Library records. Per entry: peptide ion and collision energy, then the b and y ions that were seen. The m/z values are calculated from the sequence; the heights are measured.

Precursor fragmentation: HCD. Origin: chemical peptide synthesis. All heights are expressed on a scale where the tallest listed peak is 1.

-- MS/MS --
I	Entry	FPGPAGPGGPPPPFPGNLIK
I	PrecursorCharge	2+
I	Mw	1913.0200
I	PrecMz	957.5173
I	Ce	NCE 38
| Product m/z | rel. int. | ion |
| --- | --- | --- |
| 147.113 | 0.38 | y1 |
| 245.128 | 0.20 | b2 |
| 260.197 | 0.29 | y2 |
| 302.150 | 0.15 | b3 |
| 373.281 | 0.18 | y3 |
| 470.240 | 0.05 | b5 |
| 487.324 | 0.04 | y4 |
| 527.261 | 0.15 | b6 |
| 641.398 | 1.00 | y6 |
| 681.336 | 0.07 | b8 |
| 738.357 | 0.88 | b9 |
| 788.466 | 0.06 | y7 |
| 835.410 | 0.21 | b10 |
| 885.519 | 0.30 | y8 |
| 932.462 | 0.12 | b11 |
| 982.572 | 0.85 | y9 |
| 1029.515 | 0.20 | b12 |
| 1079.625 | 0.61 | y10 |
| 1126.568 | 0.19 | b13 |
| 1176.678 | 0.57 | y11 |
| 1233.699 | 0.08 | y12 |
| 1273.636 | 0.37 | b14 |
| 1387.773 | 0.14 | y14 |
| 1444.795 | 0.06 | y15 |

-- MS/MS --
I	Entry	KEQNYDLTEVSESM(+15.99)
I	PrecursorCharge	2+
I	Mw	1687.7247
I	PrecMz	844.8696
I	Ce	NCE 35
| Product m/z | rel. int. | ion |
| --- | --- | --- |
| 166.053 | 0.58 | y1 |
| 253.085 | 1.00 | y2 |
| 258.145 | 0.02 | b2 |
| 382.128 | 0.04 | y3 |
| 386.203 | 0.04 | b3 |
| 469.160 | 0.11 | y4 |
| 496.738 | 0.01 | b8^2 |
| 500.246 | 0.03 | b4 |
| 561.259 | 0.01 | b9^2 |
| 568.228 | 0.04 | y5 |
| 654.309 | 0.01 | b11^2 |
| 663.310 | 0.06 | b5 |
| 778.337 | 0.10 | b6 |
| 891.421 | 0.07 | b7 |
| 992.468 | 0.05 | b8 |
| 1121.511 | 0.09 | b9 |
| 1220.579 | 0.03 | b10 |
| 1307.611 | 0.01 | b11 |

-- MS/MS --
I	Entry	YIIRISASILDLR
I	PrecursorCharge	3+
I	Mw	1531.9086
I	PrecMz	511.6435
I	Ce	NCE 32
| Product m/z | rel. int. | ion |
| --- | --- | --- |
| 175.119 | 0.08 | y1 |
| 258.661 | 0.03 | y4^2 |
| 273.674 | 0.03 | b4^2 |
| 277.155 | 0.10 | b2 |
| 288.203 | 0.94 | y2 |
| 315.203 | 0.01 | y5^2 |
| 373.732 | 0.02 | b6^2 |
| 403.230 | 0.25 | y3 |
| 452.766 | 0.02 | b8^2 |
| 516.314 | 0.48 | y4 |
| 546.340 | 0.04 | b4 |
| 572.346 | 0.06 | y10^2 |
| 628.888 | 1.00 | y11^2 |
| 629.398 | 0.78 | y5 |
| 659.424 | 0.02 | b5 |
| 685.430 | 0.30 | y12^2 |
| 716.430 | 0.11 | y6 |
| 746.456 | 0.06 | b6 |
| 787.467 | 0.06 | y7 |
| 817.493 | 0.13 | b7 |
| 874.499 | 0.05 | y8 |
| 904.525 | 0.33 | b8 |
| 987.583 | 0.04 | y9 |
| 1017.609 | 0.10 | b9 |

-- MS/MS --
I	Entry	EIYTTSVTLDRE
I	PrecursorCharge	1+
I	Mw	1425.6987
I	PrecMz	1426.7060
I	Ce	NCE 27
| Product m/z | rel. int. | ion |
| --- | --- | --- |
| 304.162 | 1.00 | y2 |
| 419.188 | 0.03 | y3 |
| 532.273 | 0.02 | y4 |
| 633.320 | 0.05 | y5 |
| 794.393 | 0.02 | b7 |
| 819.421 | 0.03 | y7 |
| 895.441 | 0.03 | b8 |
| 920.468 | 0.03 | y8 |
| 1184.579 | 0.02 | y10 |
| 1279.653 | 0.18 | b11 |
| 1297.663 | 0.46 | y11 |

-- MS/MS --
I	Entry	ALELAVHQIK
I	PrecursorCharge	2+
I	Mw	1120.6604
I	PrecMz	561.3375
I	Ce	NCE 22
| Product m/z | rel. int. | ion |
| --- | --- | --- |
| 147.113 | 0.26 | y1 |
| 185.128 | 0.60 | b2 |
| 260.197 | 0.09 | y2 |
| 314.171 | 0.65 | b3 |
| 388.255 | 0.24 | y3 |
| 404.756 | 0.19 | y7^2 |
| 427.255 | 0.26 | b4 |
| 469.277 | 1.00 | y8^2 |
| 498.292 | 0.30 | b5 |
| 525.314 | 0.52 | y4 |
| 525.819 | 0.26 | y9^2 |
| 597.361 | 0.16 | b6 |
| 624.383 | 0.57 | y5 |
| 695.420 | 0.90 | y6 |
| 734.420 | 0.18 | b7 |
| 808.504 | 0.65 | y7 |
| 862.478 | 0.16 | b8 |
| 937.547 | 0.73 | y8 |
| 975.562 | 0.39 | b9 |

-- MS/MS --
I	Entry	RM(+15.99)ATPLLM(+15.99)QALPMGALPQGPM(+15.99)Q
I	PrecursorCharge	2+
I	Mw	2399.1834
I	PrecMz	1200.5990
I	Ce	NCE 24
| Product m/z | rel. int. | ion |
| --- | --- | --- |
| 147.076 | 0.01 | y1 |
| 294.112 | 0.01 | y2 |
| 304.144 | 0.01 | b2 |
| 375.181 | 0.01 | b3 |
| 391.165 | 0.11 | y3 |
| 448.186 | 0.17 | y4 |
| 476.229 | 0.08 | b4 |
| 576.245 | 0.01 | y5 |
| 673.297 | 1.00 | y6 |
| 686.365 | 0.03 | b6 |
| 786.381 | 0.11 | y7 |
| 799.449 | 0.04 | b7 |
| 807.912 | 0.01 | b15^2 |
| 857.419 | 0.01 | y8 |
| 864.454 | 0.02 | b16^2 |
| 912.980 | 0.01 | b17^2 |
| 914.440 | 0.04 | y9 |
| 946.485 | 0.03 | b8 |
| 977.010 | 0.01 | b18^2 |
| 1005.520 | 0.01 | b19^2 |
| 1045.480 | 0.01 | y10 |
| 1054.047 | 0.01 | b20^2 |
| 1074.543 | 0.02 | b9 |
| 1127.564 | 0.04 | b21^2 |
| 1142.533 | 0.43 | y11 |
| 1145.581 | 0.05 | b10 |
| 1255.617 | 0.05 | y12 |
| 1258.665 | 0.43 | b11 |
| 1326.654 | 0.02 | y13 |
| 1355.717 | 0.01 | b12 |
| 1454.713 | 0.01 | y14 |
| 1486.758 | 0.04 | b13 |
| 1543.779 | 0.01 | b14 |
| 1601.748 | 0.01 | y15 |
| 1614.816 | 0.06 | b15 |
| 1714.833 | 0.01 | y16 |
| 1727.901 | 0.45 | b16 |
| 1924.969 | 0.03 | y18 |
| 1953.012 | 0.05 | b18 |

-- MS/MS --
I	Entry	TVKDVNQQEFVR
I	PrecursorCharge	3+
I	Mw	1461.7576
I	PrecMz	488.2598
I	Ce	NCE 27
| Product m/z | rel. int. | ion |
| --- | --- | --- |
| 175.119 | 0.21 | y1 |
| 201.123 | 0.30 | b2 |
| 211.132 | 0.01 | y3^2 |
| 274.187 | 0.16 | y2 |
| 329.182 | 0.10 | b6^2 |
| 329.218 | 0.01 | b3 |
| 339.682 | 0.02 | y5^2 |
| 393.211 | 0.15 | b7^2 |
| 403.711 | 0.03 | y6^2 |
| 421.256 | 0.54 | y3 |
| 444.245 | 0.07 | b4 |
| 457.241 | 0.11 | b8^2 |
| 521.762 | 0.03 | b9^2 |
| 543.314 | 0.14 | b5 |
| 550.298 | 1.00 | y4 |
| 631.828 | 0.49 | y10^2 |
| 657.357 | 0.19 | b6 |
| 678.357 | 0.58 | y5 |
| 681.362 | 0.04 | y11^2 |
| 785.415 | 0.06 | b7 |
| 806.416 | 0.09 | y6 |
| 913.474 | 0.01 | b8 |
| 920.458 | 0.04 | y7 |
| 1019.527 | 0.02 | y8 |
| 1134.554 | 0.03 | y9 |